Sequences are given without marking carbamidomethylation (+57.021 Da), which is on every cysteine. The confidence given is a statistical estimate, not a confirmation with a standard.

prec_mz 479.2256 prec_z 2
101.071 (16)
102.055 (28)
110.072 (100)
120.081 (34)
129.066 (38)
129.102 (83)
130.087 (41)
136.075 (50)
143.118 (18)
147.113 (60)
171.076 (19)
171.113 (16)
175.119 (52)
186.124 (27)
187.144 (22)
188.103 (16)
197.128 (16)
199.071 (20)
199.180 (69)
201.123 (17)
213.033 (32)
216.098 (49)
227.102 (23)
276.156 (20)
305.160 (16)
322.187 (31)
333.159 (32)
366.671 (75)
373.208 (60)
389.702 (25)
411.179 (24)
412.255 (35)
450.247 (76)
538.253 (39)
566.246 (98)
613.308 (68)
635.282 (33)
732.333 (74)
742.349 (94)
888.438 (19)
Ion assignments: 101.07 -> Q immonium, 102.06 -> E immonium, 120.08 -> F immonium, 136.08 -> Y immonium, 175.12 -> y1, 188.10 -> a2, 199.07 -> b2-NH3, 216.10 -> b2, 305.16 -> y2-NH3, 322.19 -> y2, 450.25 -> y3, 613.31 -> y4, 742.35 -> y5
Likeliest peptide: TNEYQFR [near certain]
Modifications: none | Calculated monoisotopic mass: 956.4352 Da | Error: +1.5 ppm | Matched intensity: 33% | Bonds covered: 5 of 6 | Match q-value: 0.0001

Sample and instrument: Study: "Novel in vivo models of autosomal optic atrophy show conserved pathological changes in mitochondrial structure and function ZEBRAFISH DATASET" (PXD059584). The sample was taken from Danio rerio. Sample details: material: larval heads. Digestion protease: trypsin. Acquired on Q Exactive. These are deconvoluted peaks, so an ion of higher charge, the precursor included, can appear at its 1+ m/z.